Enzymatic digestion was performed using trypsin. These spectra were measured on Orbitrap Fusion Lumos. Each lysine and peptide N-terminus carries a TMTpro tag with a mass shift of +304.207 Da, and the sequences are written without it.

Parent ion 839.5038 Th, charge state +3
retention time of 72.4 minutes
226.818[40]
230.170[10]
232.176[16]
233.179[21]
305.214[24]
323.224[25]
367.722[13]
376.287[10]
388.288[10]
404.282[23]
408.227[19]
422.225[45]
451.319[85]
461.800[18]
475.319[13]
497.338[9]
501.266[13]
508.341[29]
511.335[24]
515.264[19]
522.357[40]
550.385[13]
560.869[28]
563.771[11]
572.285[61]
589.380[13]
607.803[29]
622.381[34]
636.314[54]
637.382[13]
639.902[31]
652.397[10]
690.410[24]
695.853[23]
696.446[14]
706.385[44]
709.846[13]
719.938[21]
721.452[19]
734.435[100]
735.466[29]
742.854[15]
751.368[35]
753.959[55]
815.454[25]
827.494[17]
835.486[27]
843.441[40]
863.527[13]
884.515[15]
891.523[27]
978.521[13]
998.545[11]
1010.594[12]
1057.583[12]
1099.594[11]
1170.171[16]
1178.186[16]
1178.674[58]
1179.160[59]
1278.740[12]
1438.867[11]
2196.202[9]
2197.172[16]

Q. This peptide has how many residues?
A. Its length is 15 residues.

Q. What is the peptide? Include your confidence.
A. {"KGQVVGTIDFQLNGK": "confident"}

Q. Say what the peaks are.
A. 305.214 intact tag, 451.319 y1, 461.800 b3++, 508.341 y2, 511.335 b4++, 560.869 b5++, 589.380 b6++, 622.381 y3, 639.902 b7++, 696.446 b8++, 735.466 y4, 753.959 b9++, 827.494 b10++, 863.527 y5, 891.523 b11++, 1010.594 y6

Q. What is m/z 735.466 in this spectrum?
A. That peak, m/z 735.466, is y4: the last 4 residues (LNGK), charge 1+.

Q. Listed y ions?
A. y1, y2, y3, y4, y5 and y6.

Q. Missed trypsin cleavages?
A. After K1; 1 in total.

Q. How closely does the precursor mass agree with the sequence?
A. The m/z should be 839.5054 in theory, so the error is -1.9 ppm.